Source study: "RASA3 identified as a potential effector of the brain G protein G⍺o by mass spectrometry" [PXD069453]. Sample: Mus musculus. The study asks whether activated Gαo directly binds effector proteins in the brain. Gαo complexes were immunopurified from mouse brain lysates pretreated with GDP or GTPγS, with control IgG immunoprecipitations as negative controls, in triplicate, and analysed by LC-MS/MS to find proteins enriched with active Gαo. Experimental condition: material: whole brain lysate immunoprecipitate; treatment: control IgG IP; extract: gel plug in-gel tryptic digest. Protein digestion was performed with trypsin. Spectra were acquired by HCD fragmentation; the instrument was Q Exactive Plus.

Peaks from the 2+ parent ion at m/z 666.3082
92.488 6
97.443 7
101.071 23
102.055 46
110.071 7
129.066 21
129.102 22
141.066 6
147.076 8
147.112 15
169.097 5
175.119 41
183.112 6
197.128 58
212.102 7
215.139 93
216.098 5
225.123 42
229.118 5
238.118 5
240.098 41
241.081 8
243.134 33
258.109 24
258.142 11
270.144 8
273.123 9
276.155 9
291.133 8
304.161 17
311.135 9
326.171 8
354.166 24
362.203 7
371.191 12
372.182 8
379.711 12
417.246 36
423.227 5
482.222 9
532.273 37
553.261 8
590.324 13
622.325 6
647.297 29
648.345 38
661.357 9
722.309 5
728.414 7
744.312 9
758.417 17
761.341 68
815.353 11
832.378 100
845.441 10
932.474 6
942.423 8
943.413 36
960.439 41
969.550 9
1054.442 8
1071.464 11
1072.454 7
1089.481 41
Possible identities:
- ELEQANDDLER, very high, 99%
Mods: none
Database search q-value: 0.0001
Order taken from the database: E1-L2
Interpreted peaks:
92.488 6 ?
97.443 7 ?
101.071 23 Q immonium
102.055 46 a(1)
110.071 7 ?
129.066 21 ?
129.102 22 ?
141.066 6 ?
147.076 8 ?
147.112 15 ?
169.097 5 ?
175.119 41 y(1)
183.112 6 ?
197.128 58 ?
212.102 7 ?
215.139 93 a(2)
216.098 5 ?
225.123 42 b(2)-H2O
229.118 5 int DL
238.118 5 ?
240.098 41 int EQ-H2O
241.081 8 ?
243.134 33 b(2)
258.109 24 int EQ
258.142 11 ?
270.144 8 ?
273.123 9 ?
276.155 9 ?
291.133 8 ?
304.161 17 y(2)
311.135 9 ?
326.171 8 ?
354.166 24 b(3)-H2O
362.203 7 ?
371.191 12 int LEQ
372.182 8 ?
379.711 12 ?
417.246 36 y(3)
423.227 5 ?
482.222 9 b(4)-H2O
532.273 37 y(4)
553.261 8 b(5)-H2O
590.324 13 ?
622.325 6 ?
647.297 29 y(5)
648.345 38 ?
661.357 9 ?
722.309 5 ?
728.414 7 ?
744.312 9 y(6)-NH3
758.417 17 ?
761.341 68 y(6)
815.353 11 y(7)-NH3
832.378 100 y(7)
845.441 10 ?
932.474 6 ?
942.423 8 y(8)-H2O
943.413 36 y(8)-NH3
960.439 41 y(8)
969.550 9 ?
1054.442 8 ?
1071.464 11 y(9)-H2O
1072.454 7 y(9)-NH3
1089.481 41 y(9)